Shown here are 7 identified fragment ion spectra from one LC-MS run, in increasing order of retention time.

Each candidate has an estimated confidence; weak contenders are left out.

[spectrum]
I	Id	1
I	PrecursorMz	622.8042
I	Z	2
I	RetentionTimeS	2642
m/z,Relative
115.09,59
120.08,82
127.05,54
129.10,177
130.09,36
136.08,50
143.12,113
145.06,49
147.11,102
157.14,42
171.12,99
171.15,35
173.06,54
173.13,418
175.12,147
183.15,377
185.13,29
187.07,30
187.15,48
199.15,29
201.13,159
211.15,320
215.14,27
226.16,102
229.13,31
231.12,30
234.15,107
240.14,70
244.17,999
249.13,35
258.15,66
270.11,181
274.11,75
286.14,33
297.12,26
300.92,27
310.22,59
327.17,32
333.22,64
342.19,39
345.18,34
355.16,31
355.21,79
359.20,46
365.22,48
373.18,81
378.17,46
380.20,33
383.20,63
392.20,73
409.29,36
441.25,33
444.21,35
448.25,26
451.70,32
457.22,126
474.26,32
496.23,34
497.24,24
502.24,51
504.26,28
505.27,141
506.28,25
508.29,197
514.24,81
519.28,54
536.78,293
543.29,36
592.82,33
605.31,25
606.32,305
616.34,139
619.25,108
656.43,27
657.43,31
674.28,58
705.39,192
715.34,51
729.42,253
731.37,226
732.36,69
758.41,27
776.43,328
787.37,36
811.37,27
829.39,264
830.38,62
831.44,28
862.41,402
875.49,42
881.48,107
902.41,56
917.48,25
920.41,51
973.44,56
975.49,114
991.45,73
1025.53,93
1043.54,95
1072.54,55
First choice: GDPLMDGSIDPK (confident)
Annotation: [(129.10, "y1-H2O"), (130.09, "y1-NH3"), (145.06, "a2"), (147.11, "y1"), (173.06, "b2"), (226.16, "y2-H2O"), (240.14, "internal GSI-H2O"), (244.17, "y2"), (258.15, "internal GSI"), (270.11, "b3"), (342.19, "internal PLM"), (359.20, "y3"), (373.18, "internal DGSI"), (383.20, "b4"), (457.22, "internal DPLM"), (496.23, "b5-H2O"), (514.24, "b5"), (536.78, "y10++"), (616.34, "y6"), (731.37, "y7"), (862.41, "y8"), (975.49, "y9"), (1072.54, "y10")]
Likely also present: EFKDNGIDAVAVTGDVSK (3+, m/z 622.32): y2 234.15, y3 333.22, y4 448.25, y5 505.27, y6 606.32, y7 705.39, y8 776.43, y9 875.49

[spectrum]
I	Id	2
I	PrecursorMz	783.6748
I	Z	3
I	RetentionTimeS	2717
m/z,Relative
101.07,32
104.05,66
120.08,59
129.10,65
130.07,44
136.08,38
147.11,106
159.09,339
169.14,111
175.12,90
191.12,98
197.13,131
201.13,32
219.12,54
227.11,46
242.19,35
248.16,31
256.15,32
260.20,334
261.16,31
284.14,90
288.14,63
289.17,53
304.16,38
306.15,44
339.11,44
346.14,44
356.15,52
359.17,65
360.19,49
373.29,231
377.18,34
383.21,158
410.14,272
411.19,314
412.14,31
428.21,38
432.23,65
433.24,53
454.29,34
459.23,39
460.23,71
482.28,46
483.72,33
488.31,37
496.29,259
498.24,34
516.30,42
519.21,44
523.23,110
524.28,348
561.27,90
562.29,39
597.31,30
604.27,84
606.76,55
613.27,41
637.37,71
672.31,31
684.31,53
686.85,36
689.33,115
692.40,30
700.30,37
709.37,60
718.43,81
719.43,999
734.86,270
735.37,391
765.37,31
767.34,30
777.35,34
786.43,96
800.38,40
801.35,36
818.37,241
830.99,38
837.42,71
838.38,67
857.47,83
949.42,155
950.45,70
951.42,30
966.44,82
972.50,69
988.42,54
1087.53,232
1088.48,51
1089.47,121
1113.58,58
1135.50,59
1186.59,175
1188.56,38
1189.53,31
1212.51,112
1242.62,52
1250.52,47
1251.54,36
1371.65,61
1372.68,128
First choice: IGETHDGGAQMDWM[+15.9949]DQEQER (probable)
Annotation: [(101.07, "Imm-Q"), (104.05, "Imm-M"), (159.09, "Imm-W"), (175.12, "y1"), (304.16, "y2"), (432.23, "y3"), (483.72, "b10++"), (561.27, "y4"), (606.76, "b12++"), (672.31, "y5-NH3"), (689.33, "y5"), (767.34, "b8"), (838.38, "b9"), (949.42, "b10-NH3"), (966.44, "b10"), (1212.51, "b12")]
Likely also present: VPEEYLQFEGQTK (2+, m/z 784.40): y1 147.11, b2 197.13, y2 248.16, y4 433.24, y7 837.42, y9 1113.58, y10 1242.62

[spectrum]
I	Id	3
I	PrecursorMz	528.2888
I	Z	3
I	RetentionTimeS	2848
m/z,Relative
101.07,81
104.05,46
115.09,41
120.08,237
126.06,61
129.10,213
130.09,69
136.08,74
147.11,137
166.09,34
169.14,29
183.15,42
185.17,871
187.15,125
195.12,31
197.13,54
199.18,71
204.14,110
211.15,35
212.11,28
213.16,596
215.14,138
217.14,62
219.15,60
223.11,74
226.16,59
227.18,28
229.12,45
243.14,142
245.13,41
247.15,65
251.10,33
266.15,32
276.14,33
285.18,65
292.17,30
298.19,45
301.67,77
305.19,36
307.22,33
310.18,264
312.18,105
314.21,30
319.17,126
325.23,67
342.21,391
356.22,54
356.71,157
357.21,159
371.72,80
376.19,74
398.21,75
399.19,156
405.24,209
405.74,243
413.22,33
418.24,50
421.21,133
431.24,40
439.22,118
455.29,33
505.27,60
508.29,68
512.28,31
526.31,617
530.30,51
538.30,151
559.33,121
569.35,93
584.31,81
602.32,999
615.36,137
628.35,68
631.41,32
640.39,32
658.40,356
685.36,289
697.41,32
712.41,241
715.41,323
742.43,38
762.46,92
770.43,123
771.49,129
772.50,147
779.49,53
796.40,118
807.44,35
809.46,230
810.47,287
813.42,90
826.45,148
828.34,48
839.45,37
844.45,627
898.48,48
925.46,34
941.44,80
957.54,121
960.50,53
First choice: KPVGSGPFQFVEYK (confident)
Annotation: [(101.07, "Imm-Q"), (120.08, "Imm-F"), (129.10, "y1-H2O"), (130.09, "y1-NH3"), (136.08, "Imm-Y"), (147.11, "y1"), (226.16, "b2"), (292.17, "y2-H2O"), (307.22, "b3-H2O"), (310.18, "y2"), (312.18, "b7++"), (325.23, "b3"), (376.19, "internal FVE"), (398.21, "y6-H2O++"), (421.21, "y3-H2O"), (439.22, "y3"), (508.29, "b6-H2O"), (526.31, "b6"), (538.30, "y4"), (685.36, "y5"), (742.43, "a8"), (770.43, "b8"), (796.40, "y6-NH3"), (813.42, "y6"), (898.48, "b9"), (960.50, "y7")]
Likely also present: VLELPSVDGK (2+, m/z 528.81): y2 204.14, b2 213.16, y3 319.17, b3 342.21, y4 418.24, b4 455.29, y5 505.27, y6 602.32, y7 715.41, y8 844.45, y9 957.54

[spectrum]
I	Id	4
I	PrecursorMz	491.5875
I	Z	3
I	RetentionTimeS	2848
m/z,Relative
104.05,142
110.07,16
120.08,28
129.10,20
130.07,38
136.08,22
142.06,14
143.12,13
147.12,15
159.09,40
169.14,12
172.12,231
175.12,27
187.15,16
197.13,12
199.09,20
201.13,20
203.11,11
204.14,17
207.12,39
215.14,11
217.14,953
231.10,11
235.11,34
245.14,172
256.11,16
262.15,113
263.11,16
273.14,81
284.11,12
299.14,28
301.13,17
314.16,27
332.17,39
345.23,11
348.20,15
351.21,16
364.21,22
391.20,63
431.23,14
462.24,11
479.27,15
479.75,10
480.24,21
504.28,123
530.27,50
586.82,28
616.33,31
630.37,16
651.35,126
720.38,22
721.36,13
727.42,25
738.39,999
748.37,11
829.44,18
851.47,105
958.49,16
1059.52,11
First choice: NWLTENVHQFGK (probable)
Annotation: [(110.07, "Imm-H"), (120.08, "Imm-F"), (129.10, "y1-H2O"), (147.12, "y1"), (159.09, "Imm-W"), (204.14, "y2"), (273.14, "a2"), (284.11, "b2-NH3"), (301.13, "b2"), (351.21, "y3"), (462.24, "y4-NH3"), (479.27, "y4"), (479.75, "y8++"), (530.27, "y9++"), (586.82, "y10++"), (616.33, "y5"), (829.44, "y7"), (958.49, "y8")]
Likely also present: MISFIESR (2+, m/z 491.76): y1 175.12, b2 245.14, y2 262.15, b3 332.17, y3 391.20, y4 504.28, y5 651.35, b6 721.36, y6 738.39, y7 851.47

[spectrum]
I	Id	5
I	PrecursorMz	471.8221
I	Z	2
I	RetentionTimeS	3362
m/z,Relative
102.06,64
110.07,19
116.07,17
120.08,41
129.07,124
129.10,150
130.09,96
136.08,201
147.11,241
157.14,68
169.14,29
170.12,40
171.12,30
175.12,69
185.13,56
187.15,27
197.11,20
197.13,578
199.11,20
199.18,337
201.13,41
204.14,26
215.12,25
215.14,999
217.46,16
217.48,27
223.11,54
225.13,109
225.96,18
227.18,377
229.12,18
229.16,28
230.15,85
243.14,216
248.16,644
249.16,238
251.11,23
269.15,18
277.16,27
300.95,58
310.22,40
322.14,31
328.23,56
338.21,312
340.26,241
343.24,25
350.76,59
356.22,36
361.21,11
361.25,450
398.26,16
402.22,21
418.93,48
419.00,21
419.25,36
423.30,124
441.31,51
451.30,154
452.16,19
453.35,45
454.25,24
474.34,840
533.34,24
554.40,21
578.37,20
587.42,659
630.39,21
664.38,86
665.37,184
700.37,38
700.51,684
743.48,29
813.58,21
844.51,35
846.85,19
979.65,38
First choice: EILLLITK (probable)
Annotation: [(102.06, "a1"), (129.10, "y1-H2O"), (130.09, "y1-NH3"), (147.11, "y1"), (199.18, "internal IL-CO"), (215.14, "a2"), (225.13, "b2-H2O"), (227.18, "internal IL"), (229.16, "y4-NH3++"), (230.15, "y2-H2O"), (243.14, "b2"), (248.16, "y2"), (328.23, "a3"), (338.21, "b3-H2O"), (340.26, "internal ILL"), (343.24, "y3-H2O"), (350.76, "y6++"), (356.22, "b3"), (361.25, "y3"), (441.31, "internal LLIT"), (451.30, "b4-H2O"), (453.35, "internal ILLL"), (474.34, "y4"), (587.42, "y5"), (700.51, "y6"), (813.58, "y7")]

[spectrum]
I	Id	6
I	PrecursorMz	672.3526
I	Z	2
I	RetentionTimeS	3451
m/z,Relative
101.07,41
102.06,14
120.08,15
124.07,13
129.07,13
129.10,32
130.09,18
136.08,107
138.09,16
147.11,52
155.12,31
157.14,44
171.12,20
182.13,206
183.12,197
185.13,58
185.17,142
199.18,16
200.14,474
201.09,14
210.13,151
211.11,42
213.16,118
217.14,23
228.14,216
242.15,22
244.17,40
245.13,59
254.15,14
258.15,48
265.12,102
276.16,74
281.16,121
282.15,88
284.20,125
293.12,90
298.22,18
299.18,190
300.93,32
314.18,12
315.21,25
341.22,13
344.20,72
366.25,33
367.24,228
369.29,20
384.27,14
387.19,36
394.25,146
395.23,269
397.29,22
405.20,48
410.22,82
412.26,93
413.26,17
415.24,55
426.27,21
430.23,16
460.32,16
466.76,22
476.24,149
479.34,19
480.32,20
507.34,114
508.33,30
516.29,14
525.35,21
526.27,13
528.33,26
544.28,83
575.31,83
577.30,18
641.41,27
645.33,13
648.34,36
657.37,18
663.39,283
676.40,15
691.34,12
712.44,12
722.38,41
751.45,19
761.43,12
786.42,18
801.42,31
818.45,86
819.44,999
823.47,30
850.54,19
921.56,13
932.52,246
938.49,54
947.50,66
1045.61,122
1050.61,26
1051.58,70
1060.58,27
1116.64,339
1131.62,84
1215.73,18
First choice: YEIDFTDLSLK (probable)
Annotation: [(102.06, "Imm-E"), (120.08, "Imm-F"), (129.10, "y1-H2O"), (130.09, "y1-NH3"), (136.08, "Imm-Y"), (147.11, "y1"), (265.12, "a2"), (293.12, "b2"), (460.32, "y4"), (676.40, "y6"), (823.47, "y7"), (938.49, "y8"), (1051.58, "y9")]
Likely also present: LVALEGLAFDAPK (2+, m/z 672.39): b2 213.16, y2 244.17, b3 284.20, y3 315.21, b4 397.29, y4 430.23, y5 577.30, y6 648.34, y7 761.43, y8 818.45, y9 947.50, y10 1060.58, y11 1131.62

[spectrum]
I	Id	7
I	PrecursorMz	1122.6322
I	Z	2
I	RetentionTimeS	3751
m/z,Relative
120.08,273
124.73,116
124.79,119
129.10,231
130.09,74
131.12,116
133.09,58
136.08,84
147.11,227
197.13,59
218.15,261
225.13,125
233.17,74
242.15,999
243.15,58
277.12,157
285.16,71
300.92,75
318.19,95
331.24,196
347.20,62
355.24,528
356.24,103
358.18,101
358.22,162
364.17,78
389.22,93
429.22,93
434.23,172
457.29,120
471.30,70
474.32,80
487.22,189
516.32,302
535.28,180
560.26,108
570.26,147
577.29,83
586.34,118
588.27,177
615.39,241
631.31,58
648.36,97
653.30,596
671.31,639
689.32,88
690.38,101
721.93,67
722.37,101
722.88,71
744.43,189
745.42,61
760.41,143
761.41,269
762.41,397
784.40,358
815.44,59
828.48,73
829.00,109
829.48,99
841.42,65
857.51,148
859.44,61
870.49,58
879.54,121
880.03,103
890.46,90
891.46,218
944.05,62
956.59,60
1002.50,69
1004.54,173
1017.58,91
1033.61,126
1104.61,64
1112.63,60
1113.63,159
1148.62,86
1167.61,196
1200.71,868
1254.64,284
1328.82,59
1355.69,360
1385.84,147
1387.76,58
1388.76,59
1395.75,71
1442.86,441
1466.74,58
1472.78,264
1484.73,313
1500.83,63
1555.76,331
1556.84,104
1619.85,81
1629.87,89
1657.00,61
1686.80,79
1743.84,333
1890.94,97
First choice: [-17.0265]-QVFETTLGGKPFVIEVGQIAK (confident)
Annotation: [(120.08, "Imm-F"), (129.10, "y1-H2O"), (130.09, "y1-NH3"), (147.11, "y1"), (218.15, "y2"), (285.16, "internal VGQ"), (331.24, "y3"), (356.24, "internal LGGK"), (358.18, "b3"), (457.29, "internal PFVI"), (487.22, "b4"), (516.32, "y5"), (570.26, "b5-H2O"), (588.27, "b5"), (615.39, "y6"), (671.31, "b6-H2O"), (689.32, "b6"), (721.93, "y14++"), (744.43, "y7"), (784.40, "b7-H2O"), (815.44, "b15++"), (829.00, "y16++"), (841.42, "b8-H2O"), (857.51, "y8"), (859.44, "b8"), (944.05, "y18++"), (956.59, "y9"), (1017.58, "y19++"), (1113.63, "parent-H2O++"), (1200.71, "y11"), (1328.82, "y12"), (1385.84, "y13"), (1442.86, "y14"), (1500.83, "b14"), (1629.87, "b15"), (1657.00, "y16")]
Likely also present: IQLFGMAETSYLENLTSAEK (2+, m/z 1123.07): b2 242.15, y3 347.20, b3 355.24, y4 434.23, y5 535.28, b6 690.38, b7 761.41, y7 762.41, b8 890.46, y8 891.46, y9 1004.54, y10 1167.61, y11 1254.64, y12 1355.69, y13 1484.73, y14 1555.76, y15 1686.80, y16 1743.84

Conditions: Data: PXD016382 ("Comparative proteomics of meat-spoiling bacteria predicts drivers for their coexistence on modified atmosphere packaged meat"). Sample conditions: material: bacterial cells; medium: meat simulation medium; time: exponential growth phase. Peptides were produced with trypsin as the protease. Which instrument and fragmentation? Q Exactive HF-X and HCD.